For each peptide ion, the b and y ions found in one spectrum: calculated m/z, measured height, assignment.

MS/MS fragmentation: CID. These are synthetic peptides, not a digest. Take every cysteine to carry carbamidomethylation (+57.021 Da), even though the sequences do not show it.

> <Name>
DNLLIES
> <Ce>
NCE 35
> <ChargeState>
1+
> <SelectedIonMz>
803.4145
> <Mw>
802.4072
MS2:
230.077 ... 2 b2
235.092 ... 1 y2
343.161 ... 24 b3
348.177 ... 1 y3
456.245 ... 54 b4
461.261 ... 3 y4
569.329 ... 100 b5
574.345 ... 3 y5
688.388 ... 1 y6
698.372 ... 81 b6

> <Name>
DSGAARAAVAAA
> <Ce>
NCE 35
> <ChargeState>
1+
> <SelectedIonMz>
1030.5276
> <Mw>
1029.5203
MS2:
331.125 ... 1 b4
331.198 ... 1 y4
402.162 ... 1 b5
402.235 ... 1 y5
473.272 ... 1 y6
558.263 ... 2 b6
629.300 ... 1 b7
629.373 ... 1 y7
700.337 ... 2 b8
700.410 ... 2 y8
771.447 ... 2 y9
799.406 ... 2 b9
828.469 ... 2 y10
870.443 ... 2 b10
915.501 ... 100 y11
941.480 ... 6 b11

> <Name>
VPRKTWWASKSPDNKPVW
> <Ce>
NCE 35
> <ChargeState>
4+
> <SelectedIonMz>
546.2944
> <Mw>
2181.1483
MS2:
177.118 ... 1 b3^2
197.128 ... 15 b2
205.097 ... 52 y1
241.166 ... 2 b4^2
256.822 ... 1 b6^3
265.160 ... 2 y4^2
291.690 ... 6 b5^2
304.166 ... 4 y2
322.182 ... 4 y5^2
342.527 ... 8 b8^3
353.230 ... 5 b3
384.729 ... 20 b6^2
386.536 ... 8 y10^3
401.218 ... 19 y3
410.216 ... 8 y11^3
414.237 ... 11 b10^3
428.222 ... 63 y7^2
443.247 ... 21 b11^3
471.738 ... 29 y8^2
472.242 ... 30 y12^3
475.598 ... 12 b12^3
477.769 ... 39 b7^2
481.325 ... 31 b4
513.940 ... 84 b13^3
529.313 ... 52 y4
534.268 ... 89 y13^3
535.785 ... 6 y9^2
551.955 ... 6 b14^3
556.804 ... 8 b9^2
567.951 ... 7 y14^3
579.301 ... 20 y10^2
582.372 ... 10 b5
594.653 ... 21 b15^3
610.649 ... 11 y15^3
614.820 ... 77 y11^2
620.851 ... 64 b10^2
643.356 ... 50 y5
662.683 ... 21 y16^3
664.367 ... 82 b11^2
695.034 ... 100 y17^3
707.859 ... 77 y12^2
712.893 ... 22 b12^2
758.383 ... 13 y6
768.452 ... 17 b6
770.407 ... 53 b13^2
800.899 ... 7 y13^2
827.428 ... 16 b14^2
851.423 ... 3 y14^2
855.436 ... 27 y7
891.476 ... 32 b15^2
915.470 ... 1 y15^2
940.002 ... 7 b16^2
942.468 ... 12 y8
954.531 ... 8 b7
993.521 ... 2 y16^2
1025.568 ... 6 b8
1070.563 ... 1 y9
1112.600 ... 4 b9
1157.595 ... 1 y10
1240.695 ... 1 b10
1327.727 ... 1 b11

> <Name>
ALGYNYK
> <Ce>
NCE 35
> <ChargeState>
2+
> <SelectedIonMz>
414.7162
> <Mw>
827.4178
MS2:
147.113 ... 1 y1
185.128 ... 25 b2
242.150 ... 1 b3
310.176 ... 1 y2
322.656 ... 1 y5^2
379.198 ... 3 y6^2
405.213 ... 1 b4
424.219 ... 1 y3
519.256 ... 1 b5
587.282 ... 3 y4
644.304 ... 100 y5
682.320 ... 1 b6
757.388 ... 1 y6

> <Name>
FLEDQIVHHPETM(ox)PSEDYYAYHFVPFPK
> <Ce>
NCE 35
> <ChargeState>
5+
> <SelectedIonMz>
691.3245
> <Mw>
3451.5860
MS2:
244.166 ... 1 y2
261.160 ... 3 b2
291.166 ... 1 y7^3
390.202 ... 1 b3
391.234 ... 1 y3
406.208 ... 1 b10^3
423.554 ... 2 y10^3
436.245 ... 2 y7^2
477.908 ... 3 y11^3
482.905 ... 1 b12^3
488.287 ... 6 y4
505.229 ... 2 b4
516.250 ... 1 y12^3
517.777 ... 6 y8^2
531.917 ... 11 b13^3
553.295 ... 8 y9^2
559.265 ... 2 y13^3
560.283 ... 2 b9^2
564.268 ... 1 b14^3
587.355 ... 39 y5
588.275 ... 3 y14^3
593.279 ... 43 b15^3
620.626 ... 17 y15^3
633.288 ... 1 b5
634.827 ... 35 y10^2
636.293 ... 13 b16^3
669.638 ... 5 y16^3
673.330 ... 9 b11^2
703.320 ... 1 y17^3
716.358 ... 24 y11^2
723.854 ... 4 b12^2
728.990 ... 4 b18^3
734.424 ... 5 y6
746.335 ... 1 y18^3
746.372 ... 1 b6
773.872 ... 69 y12^2
778.686 ... 1 y19^3
783.344 ... 1 b19^3
797.372 ... 69 b13^2
824.372 ... 1 y20^3
838.393 ... 100 y13^2
845.440 ... 2 b7
845.898 ... 2 b14^2
870.058 ... 1 y21^3
871.482 ... 1 y7
881.909 ... 4 y14^2
889.414 ... 8 b15^2
930.436 ... 10 y15^2
953.936 ... 4 b16^2
983.462 ... 5 y24^3
1003.953 ... 1 y16^2
1034.546 ... 1 y8
1064.818 ... 1 y26^3
1070.483 ... 1 b26^3
1092.981 ... 2 b18^2
1102.513 ... 1 y27^3
1102.834 ... 1 b27^3
1105.583 ... 1 y9
1119.558 ... 1 b9
1167.525 ... 1 y19^2
1268.646 ... 1 y10
1304.584 ... 1 y21^2
1345.654 ... 1 b11

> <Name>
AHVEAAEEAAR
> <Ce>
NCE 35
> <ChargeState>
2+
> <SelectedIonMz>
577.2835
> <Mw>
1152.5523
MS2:
175.119 ... 1 y1
209.103 ... 48 b2
246.156 ... 2 y2
254.629 ... 1 b5^2
290.148 ... 6 b6^2
308.172 ... 36 b3
317.193 ... 7 y3
323.661 ... 1 y6^2
359.180 ... 1 y7^2
419.190 ... 1 b8^2
437.214 ... 14 b4
446.236 ... 10 y4
454.709 ... 1 b9^2
473.235 ... 1 y9^2
490.228 ... 1 b10^2
508.251 ... 15 b5
541.765 ... 19 y10^2
646.315 ... 25 y6
708.331 ... 6 b7
717.353 ... 32 y7
837.374 ... 4 b8
846.395 ... 81 y8
908.411 ... 3 b9
945.464 ... 100 y9
979.448 ... 3 b10
1082.522 ... 1 y10

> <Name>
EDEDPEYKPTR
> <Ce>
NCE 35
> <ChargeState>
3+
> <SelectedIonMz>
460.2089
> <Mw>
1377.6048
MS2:
175.119 ... 1 y1
187.113 ... 1 y3^2
245.077 ... 4 b2
251.161 ... 1 y4^2
276.167 ... 1 y2
332.692 ... 3 y5^2
373.219 ... 6 y3
374.119 ... 1 b3
397.214 ... 3 y6^2
445.740 ... 100 y7^2
489.146 ... 1 b4
503.254 ... 36 y8^2
503.704 ... 36 b8^2
552.230 ... 1 b9^2
567.775 ... 12 y9^2
586.199 ... 1 b5
602.754 ... 1 b10^2
625.288 ... 1 y10^2
664.378 ... 1 y5
715.242 ... 1 b6
793.420 ... 1 y6
878.305 ... 1 b7
890.473 ... 1 y7
1006.400 ... 1 b8

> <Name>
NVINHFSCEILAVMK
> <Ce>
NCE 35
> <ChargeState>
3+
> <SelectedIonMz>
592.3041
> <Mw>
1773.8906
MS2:
189.114 ... 1 y3^2
214.119 ... 4 b2
224.633 ... 1 y4^2
278.153 ... 1 y2
281.175 ... 1 y5^2
327.203 ... 1 b3
337.717 ... 1 y6^2
377.222 ... 1 y3
402.238 ... 1 y7^2
406.706 ... 1 b7^2
441.246 ... 1 b4
448.259 ... 3 y4
482.254 ... 3 y8^2
486.721 ... 1 b8^2
525.770 ... 1 y9^2
551.243 ... 5 b9^2
561.343 ... 6 y5
578.305 ... 2 b5
599.304 ... 1 y10^2
607.785 ... 3 b10^2
664.327 ... 3 b11^2
667.833 ... 1 y11^2
674.427 ... 3 y6
699.845 ... 3 b12^2
724.855 ... 9 y12^2
725.373 ... 9 b6
749.380 ... 2 b13^2
781.397 ... 100 y13^2
803.470 ... 3 y7
812.405 ... 1 b7
814.900 ... 1 b14^2
830.931 ... 1 y14^2
963.500 ... 1 y8
972.436 ... 1 b8
1050.532 ... 1 y9
1101.478 ... 1 b9
1197.601 ... 1 y10
1214.562 ... 1 b10